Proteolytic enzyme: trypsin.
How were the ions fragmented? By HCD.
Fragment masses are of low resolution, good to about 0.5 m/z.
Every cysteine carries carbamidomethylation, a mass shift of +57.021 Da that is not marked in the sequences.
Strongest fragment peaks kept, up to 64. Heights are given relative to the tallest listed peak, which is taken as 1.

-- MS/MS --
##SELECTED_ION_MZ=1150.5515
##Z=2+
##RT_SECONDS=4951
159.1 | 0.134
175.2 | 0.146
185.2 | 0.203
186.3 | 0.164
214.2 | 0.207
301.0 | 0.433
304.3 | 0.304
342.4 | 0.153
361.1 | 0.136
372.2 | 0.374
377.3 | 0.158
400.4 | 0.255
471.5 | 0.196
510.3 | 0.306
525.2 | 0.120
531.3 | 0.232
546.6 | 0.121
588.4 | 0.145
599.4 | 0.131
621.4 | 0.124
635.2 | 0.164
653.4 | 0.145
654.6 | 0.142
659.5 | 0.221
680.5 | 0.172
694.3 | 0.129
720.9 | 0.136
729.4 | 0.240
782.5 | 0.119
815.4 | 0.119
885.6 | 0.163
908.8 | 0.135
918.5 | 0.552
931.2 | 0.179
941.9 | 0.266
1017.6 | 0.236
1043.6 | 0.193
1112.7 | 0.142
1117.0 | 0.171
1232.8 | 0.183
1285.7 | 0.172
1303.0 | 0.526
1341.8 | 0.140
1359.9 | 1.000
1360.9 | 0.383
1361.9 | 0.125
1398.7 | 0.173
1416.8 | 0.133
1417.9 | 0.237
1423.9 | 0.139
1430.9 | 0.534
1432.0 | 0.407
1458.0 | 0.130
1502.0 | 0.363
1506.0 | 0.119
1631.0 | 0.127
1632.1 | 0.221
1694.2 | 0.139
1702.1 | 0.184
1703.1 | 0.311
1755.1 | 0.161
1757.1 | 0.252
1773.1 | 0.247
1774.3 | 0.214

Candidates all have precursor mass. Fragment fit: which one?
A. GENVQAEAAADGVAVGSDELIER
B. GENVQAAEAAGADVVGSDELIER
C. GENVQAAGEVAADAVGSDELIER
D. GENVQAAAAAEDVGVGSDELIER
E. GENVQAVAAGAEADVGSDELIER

Choice B, GENVQAAEAAGADVVGSDELIER.

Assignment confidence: confident, 99%
Ions assigned: 159.1 a2 | 175.2 y1 | 301.0 b3 | 304.3 y2 | 372.2 a4 | 400.4 b4 | 510.3 b5-18 | 599.4 b6 | 653.4 b7-17 | 659.5 y5 | 680.5 y13^2 | 782.5 b8-17 | 918.5 y8 | 1017.6 y9 | 1285.7 y12-17 | 1303.0 y12 | 1341.8 y13-18 | 1359.9 y13 | 1360.9 y13+i | 1430.9 y14 | 1432.0 y14+i | 1502.0 y15 | 1631.0 y16 | 1702.1 y17 | 1755.1 y18-18 | 1773.1 y18 | 1774.3 y18+i